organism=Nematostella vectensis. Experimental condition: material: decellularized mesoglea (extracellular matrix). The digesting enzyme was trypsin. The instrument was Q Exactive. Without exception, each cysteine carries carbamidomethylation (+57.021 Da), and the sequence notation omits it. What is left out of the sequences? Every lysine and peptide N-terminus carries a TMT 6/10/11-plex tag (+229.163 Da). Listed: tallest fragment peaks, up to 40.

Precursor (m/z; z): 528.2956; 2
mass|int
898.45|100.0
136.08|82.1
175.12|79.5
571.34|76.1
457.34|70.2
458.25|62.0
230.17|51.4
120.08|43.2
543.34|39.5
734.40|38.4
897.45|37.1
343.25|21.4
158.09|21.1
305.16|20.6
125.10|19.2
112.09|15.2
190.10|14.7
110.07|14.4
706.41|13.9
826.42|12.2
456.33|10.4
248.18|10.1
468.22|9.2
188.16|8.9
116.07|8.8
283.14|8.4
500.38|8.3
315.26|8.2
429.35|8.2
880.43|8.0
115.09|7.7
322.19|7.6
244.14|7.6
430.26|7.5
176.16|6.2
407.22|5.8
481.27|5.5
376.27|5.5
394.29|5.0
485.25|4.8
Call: GGNIYFR 0.98
Elemental formula: C46[13C]4H75N12[15N]O12
Calculated mass: 1054.5763 Da
Precursor error: +0.4 ppm
Intensity explained: 58%
Source protein: Chitin-binding type-2 domain-containing protein (NEMVEDRAFT_v1g180912, A7RQV4)
Protein positions: 416-422
Order not fixed by the main ion series: G1-N3
Labelled peaks: 112.09 Imm-R-17; 120.08 Imm-F; 136.08 Imm-Y; 158.09 y1-17; 175.12 y1; 230.17 intact tag; 305.16 y2-17; 322.19 y2; 430.26 a3; 458.25 b3; 468.22 y3-17; 485.25 y3; 543.34 a4; 571.34 b4; 706.41 a5; 734.40 b5